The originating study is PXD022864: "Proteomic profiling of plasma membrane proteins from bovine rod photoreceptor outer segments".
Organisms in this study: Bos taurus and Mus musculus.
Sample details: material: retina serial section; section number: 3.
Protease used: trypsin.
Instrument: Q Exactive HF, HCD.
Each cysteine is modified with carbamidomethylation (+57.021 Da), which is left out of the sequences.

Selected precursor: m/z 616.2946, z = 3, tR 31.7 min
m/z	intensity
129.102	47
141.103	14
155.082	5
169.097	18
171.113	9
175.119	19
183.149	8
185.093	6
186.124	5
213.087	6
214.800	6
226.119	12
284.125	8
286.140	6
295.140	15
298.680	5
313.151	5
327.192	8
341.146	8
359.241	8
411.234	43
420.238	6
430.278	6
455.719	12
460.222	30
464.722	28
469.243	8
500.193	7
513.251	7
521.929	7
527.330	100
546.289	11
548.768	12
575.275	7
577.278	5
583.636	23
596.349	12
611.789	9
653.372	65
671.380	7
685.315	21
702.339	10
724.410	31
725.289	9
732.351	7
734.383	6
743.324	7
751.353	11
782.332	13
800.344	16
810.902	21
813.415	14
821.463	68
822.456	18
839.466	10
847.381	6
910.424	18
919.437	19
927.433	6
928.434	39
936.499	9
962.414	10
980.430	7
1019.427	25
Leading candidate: KGPGETDKDPAGS(+79.97)PAALR, firm
Modified residues: phosphorylation on S13
Precursor error: -0.1 ppm
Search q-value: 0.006
Precursor neutral mass: 1845.862 Da
Fragment annotation:
129.102	47	?
141.103	14	?
155.082	5	int. GP
169.097	18	b2-NH3
171.113	9	?
175.119	19	y1
183.149	8	?
185.093	6	int. DP-CO
186.124	5	b2
213.087	6	int. DP
214.800	6	?
226.119	12	b5-H2O++
284.125	8	int. PGE
286.140	6	?
295.140	15	?
298.680	5	y6-H3PO4++
313.151	5	?
327.192	8	y7-H3PO4++
341.146	8	int. GPGE
359.241	8	y3
411.234	43	y9-H3PO4++
420.238	6	?
430.278	6	y4
455.719	12	b9-H2O++
460.222	30	y9++
464.722	28	b9++
469.243	8	b5
500.193	7	?
513.251	7	b10++
521.929	7	?
527.330	100	y5
546.289	11	?
548.768	12	b11++
575.275	7	?
577.278	5	b12++
583.636	23	precursor-H3PO4+++
596.349	12	y6-H3PO4
611.789	9	b13-H3PO4++
653.372	65	y7-H3PO4
671.380	7	?
685.315	21	b7
702.339	10	?
724.410	31	y8-H3PO4
725.289	9	?
732.351	7	?
734.383	6	?
743.324	7	?
751.353	11	y7
782.332	13	?
800.344	16	?
810.902	21	y17-H3PO4++
813.415	14	b8
821.463	68	y9-H3PO4
822.456	18	?
839.466	10	?
847.381	6	?
910.424	18	b9-H2O
919.437	19	y9
927.433	6	?
928.434	39	b9
936.499	9	y10-H3PO4
962.414	10	?
980.430	7	?
1019.427	25	?